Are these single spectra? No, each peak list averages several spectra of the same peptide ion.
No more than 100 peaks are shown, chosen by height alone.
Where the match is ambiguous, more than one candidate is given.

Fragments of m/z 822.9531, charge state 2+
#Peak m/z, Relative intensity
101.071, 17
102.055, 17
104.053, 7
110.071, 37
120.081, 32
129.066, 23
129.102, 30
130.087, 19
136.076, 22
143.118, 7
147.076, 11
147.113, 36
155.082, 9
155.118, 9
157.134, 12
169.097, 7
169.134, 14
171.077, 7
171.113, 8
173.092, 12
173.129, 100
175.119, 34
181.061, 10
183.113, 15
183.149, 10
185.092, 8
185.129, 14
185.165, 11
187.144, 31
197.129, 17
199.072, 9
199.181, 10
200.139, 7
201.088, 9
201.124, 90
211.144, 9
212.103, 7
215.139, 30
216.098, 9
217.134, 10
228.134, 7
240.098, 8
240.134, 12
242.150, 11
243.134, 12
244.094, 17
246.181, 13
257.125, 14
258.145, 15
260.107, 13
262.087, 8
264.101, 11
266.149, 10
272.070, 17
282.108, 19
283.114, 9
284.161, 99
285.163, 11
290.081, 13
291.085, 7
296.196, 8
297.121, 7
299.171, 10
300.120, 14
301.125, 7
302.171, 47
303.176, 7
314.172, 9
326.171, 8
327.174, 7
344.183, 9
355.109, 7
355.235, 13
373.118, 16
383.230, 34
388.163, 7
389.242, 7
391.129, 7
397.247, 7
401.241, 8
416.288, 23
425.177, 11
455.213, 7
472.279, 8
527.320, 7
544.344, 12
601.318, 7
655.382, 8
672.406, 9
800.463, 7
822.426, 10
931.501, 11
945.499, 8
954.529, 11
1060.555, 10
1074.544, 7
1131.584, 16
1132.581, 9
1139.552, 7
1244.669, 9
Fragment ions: 147.113 -> y1 +K | 246.181 -> y2 +V | 416.288 -> y4 +GL | 544.344 -> y5 +Q | 672.406 -> y6 +Q | 800.463 -> y7 +Q | 931.501 -> y8 +M | 1060.555 -> y9 +E | 1131.584 -> y10 +A | 1244.669 -> y11 +L | 201.124 -> b2 +SL | 302.171 -> b3 +T | 401.241 -> b4 +V | 129.102 -> y1-H2O | 130.087 -> y1-NH3 | 527.320 -> y5-NH3 | 655.382 -> y6-NH3 | 183.113 -> b2-H2O | 284.161 -> b3-H2O | 383.230 -> b4-H2O | 173.129 -> a2 | 299.171 -> int. QGL | 314.172 -> int. LAE | 388.163 -> int. MQQ | 101.071 -> imm(Q) | 102.055 -> imm(E) | 104.053 -> imm(M) | 285.163 -> b3-H2O M+1 | 303.176 -> b3 M+1 | 1132.581 -> y10 M+1
Leading candidate: SLTVLAEMQQQGLVK
Posterior probability: 99%
Modifications: none
Molecular formula: C71H125N19O23S
Matched intensity: 45%
Cleavages seen: 12 of 14
Taxon: Escherichia coli
Residues whose order the peaks leave open: S1-L2, G12-L13

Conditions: Species of origin: Escherichia coli. Method used for fragmentation: HCD.